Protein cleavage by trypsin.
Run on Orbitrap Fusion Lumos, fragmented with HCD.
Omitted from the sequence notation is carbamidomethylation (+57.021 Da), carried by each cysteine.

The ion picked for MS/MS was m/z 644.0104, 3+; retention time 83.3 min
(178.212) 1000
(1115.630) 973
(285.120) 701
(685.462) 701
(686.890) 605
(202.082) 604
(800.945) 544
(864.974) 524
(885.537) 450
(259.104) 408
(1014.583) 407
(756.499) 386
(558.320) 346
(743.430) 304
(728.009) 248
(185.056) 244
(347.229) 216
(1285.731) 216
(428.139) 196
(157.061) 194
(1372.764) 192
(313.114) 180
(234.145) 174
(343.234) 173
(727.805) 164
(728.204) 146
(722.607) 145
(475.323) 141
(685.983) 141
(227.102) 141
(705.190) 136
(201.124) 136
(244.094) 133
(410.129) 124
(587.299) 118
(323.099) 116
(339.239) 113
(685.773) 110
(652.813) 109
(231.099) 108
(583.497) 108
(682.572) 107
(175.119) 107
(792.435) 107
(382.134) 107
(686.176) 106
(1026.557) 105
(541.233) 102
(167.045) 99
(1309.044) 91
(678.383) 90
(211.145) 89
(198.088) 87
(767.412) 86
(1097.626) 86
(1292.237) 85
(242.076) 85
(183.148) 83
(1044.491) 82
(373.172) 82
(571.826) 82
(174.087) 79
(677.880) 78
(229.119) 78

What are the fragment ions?
234.145 y2 +SK; 347.229 y3 +L; 475.323 y4 +K; 685.462 y6 +PL; 343.234 y6^2; 756.499 y7 +A; 885.537 y8 +E; 1014.583 y9 +E; 1115.630 y10 +T; 558.320 y10^2; 1285.731 y12 +GI; 1372.764 y13 +S; 686.890 y13^2; 743.430 y14^2 +L; 800.945 y15^2 +D; 864.974 y17^2 +GA; 202.082 b2 +SN; 259.104 b3 +G; 1097.626 y10-H2O; 677.880 y13-H2O^2; 792.435 y15-NH3^2; 185.056 b2-NH3; 242.076 b3-NH3; 313.114 b4-NH3; 428.139 b5-NH3; 174.087 a2; 183.148 int PL-CO; 201.124 int LS; 211.145 int PL; 229.119 int DL; 231.099 int TE; 244.094 int GAD; 339.239 int PLK; 373.172 int DLSG; 678.383 y13-H2O^2 M+1

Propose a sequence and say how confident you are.
SNGADLSGITEEAPLKLSK - secure